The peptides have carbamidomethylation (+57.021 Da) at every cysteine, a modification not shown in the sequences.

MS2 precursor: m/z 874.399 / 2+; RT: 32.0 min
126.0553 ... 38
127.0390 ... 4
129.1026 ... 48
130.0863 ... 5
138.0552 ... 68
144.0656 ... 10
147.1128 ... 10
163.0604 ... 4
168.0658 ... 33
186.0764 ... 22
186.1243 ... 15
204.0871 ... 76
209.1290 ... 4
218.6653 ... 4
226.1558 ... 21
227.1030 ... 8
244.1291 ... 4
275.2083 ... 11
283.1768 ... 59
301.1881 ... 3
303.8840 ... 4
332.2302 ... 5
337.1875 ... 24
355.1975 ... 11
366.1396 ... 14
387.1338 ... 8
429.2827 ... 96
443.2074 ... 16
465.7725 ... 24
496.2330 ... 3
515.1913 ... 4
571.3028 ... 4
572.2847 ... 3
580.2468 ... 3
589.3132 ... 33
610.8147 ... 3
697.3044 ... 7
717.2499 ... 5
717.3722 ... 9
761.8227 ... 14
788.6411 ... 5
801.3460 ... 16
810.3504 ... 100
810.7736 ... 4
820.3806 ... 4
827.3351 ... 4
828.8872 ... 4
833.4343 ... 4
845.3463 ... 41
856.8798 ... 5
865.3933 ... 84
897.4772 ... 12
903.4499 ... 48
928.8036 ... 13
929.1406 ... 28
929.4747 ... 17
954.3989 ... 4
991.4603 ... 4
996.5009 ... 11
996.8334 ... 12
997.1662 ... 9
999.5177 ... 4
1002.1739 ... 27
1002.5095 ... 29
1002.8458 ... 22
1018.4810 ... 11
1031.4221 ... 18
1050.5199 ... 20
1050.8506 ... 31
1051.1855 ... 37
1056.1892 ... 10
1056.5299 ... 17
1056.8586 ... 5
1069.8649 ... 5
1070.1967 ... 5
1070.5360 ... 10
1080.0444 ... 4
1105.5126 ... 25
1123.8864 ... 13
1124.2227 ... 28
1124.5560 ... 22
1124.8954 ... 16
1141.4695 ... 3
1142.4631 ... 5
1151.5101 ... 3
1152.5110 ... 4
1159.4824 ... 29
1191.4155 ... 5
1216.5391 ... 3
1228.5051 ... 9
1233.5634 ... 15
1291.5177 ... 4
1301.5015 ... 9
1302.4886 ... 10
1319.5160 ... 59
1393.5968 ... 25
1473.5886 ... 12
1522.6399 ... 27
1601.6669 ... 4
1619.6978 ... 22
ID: KPECQSDWQCPGKK (very high, 99%)
PTMs: only the fixed ones
Calculated mass: 1746.7818 Da
Share of listed intensity explained: 56%
Source protein: Antileukoproteinase (SLPI, P03973)
Neutral mass: 1746.783 Da
Order taken from the database: none
Ions assigned:
* 129.1026 = y1-H2O+
* 130.0863 = y1-NH3+
* 147.1128 = y1+
* 186.1243 = int GK
* 209.1290 = b2-NH3+
* 226.1558 = b2+
* 227.1030 = int PE
* 275.2083 = y2+
* 283.1768 = int PGK
* 332.2302 = y3+
* 337.1875 = b3-H2O+
* 355.1975 = b3+
* 387.1338 = int PEC
* 429.2827 = y4+
* 443.2074 = int CPGK
* 515.1913 = int PECQ
* 572.2847 = y5-NH3+
* 580.2468 = b9++
* 589.3132 = y5+
* 697.3044 = y11++
* 717.2499 = int PECQSD
* 717.3722 = y6+
* 761.8227 = y12++
* 801.3460 = b13++
* 810.3504 = y13++
* 827.3351 = b7-H2O+
* 845.3463 = b7+
* 865.3933 = precursor-H2O++
* 903.4499 = y7+
* 1018.4810 = y8+
* 1031.4221 = b8+
* 1105.5126 = y9+
* 1141.4695 = b9-H2O+
* 1142.4631 = b9-NH3+
* 1159.4824 = b9+
* 1216.5391 = y10-NH3+
* 1233.5634 = y10+
* 1291.5177 = a10+
* 1301.5015 = b10-H2O+
* 1302.4886 = b10-NH3+
* 1319.5160 = b10+
* 1393.5968 = y11+
* 1473.5886 = b12+
* 1522.6399 = y12+
* 1619.6978 = y13+

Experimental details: Taxon: Homo sapiens. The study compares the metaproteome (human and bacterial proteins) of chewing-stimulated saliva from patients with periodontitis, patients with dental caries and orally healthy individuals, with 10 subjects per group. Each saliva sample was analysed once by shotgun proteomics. Recorded for this sample: material: stimulated saliva; extract: LysC and trypsin digest; method: nano-LC C18 reversed phase, Q Exactive HF, top12 DDA HCD. Protein cleavage by trypsin. Which fragmentation method? HCD.